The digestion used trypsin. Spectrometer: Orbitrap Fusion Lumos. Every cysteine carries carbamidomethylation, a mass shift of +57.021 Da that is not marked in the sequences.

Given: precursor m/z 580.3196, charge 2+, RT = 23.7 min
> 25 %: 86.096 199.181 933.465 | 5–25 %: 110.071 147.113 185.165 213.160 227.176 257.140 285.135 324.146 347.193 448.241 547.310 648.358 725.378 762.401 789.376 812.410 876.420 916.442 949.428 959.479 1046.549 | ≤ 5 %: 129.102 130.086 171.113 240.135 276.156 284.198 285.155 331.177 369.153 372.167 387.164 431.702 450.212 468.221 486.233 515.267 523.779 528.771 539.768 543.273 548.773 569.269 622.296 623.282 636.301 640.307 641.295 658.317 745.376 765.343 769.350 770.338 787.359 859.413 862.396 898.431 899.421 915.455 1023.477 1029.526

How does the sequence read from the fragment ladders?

Precursor m/z 580.3196 at 2+ works out to 1158.625 Da neutral mass.

The y ions, taken from the C-terminus, build up from water plus a proton (19.018):
y1 147.113: +128.095 = K
y2 276.156: +129.043 = E
y3 347.193: +71.037 = A
y4 448.241: +101.048 = T
y5 547.310: +99.069 = V
y6 648.358: +101.048 = T
y7 762.401: +114.043 = N
y9 933.465: +171.064 = a gap consistent with G + N
y10 1046.549: +113.084 = L/I
Mass difference, last y ion to MH+: 113.08 = L/I

b fragments, read from the N-terminus, starting with one proton (1.007):
b2 227.176: +226.169 = maybe L/I + L/I
b3 284.198: +57.022 = G

b 284.198 plus y 762.401 differs from the neutral mass plus two protons by 114.04 = N

The matched peptide is LIGNNTVTAEK, calculated mass 1158.624 Da. The ladders do not distinguish L from I.

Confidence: firm, 99%
Explained peaks: y1 at 147.113 | y2 at 276.156 | y3 at 347.193 | y4 at 448.241 | y5 at 547.310 | y6 at 648.358 | y7 at 762.401 | y9 at 933.465 | y10 at 1046.549 | y10^2+ at 523.779 | b2 at 227.176 | b3 at 284.198 | y1-18 at 129.102 | y1-17 at 130.086 | y7-17 at 745.376 | y8-17 at 859.413 | y9-18 at 915.455 | y9-17 at 916.442 | y10-17 at 1029.526 | y10-17^2+ at 515.267 | a2 at 199.181 | internal-IG at 171.113 | internal-IGN at 285.155 | internal-GNNT at 387.164 | imm L/I at 86.096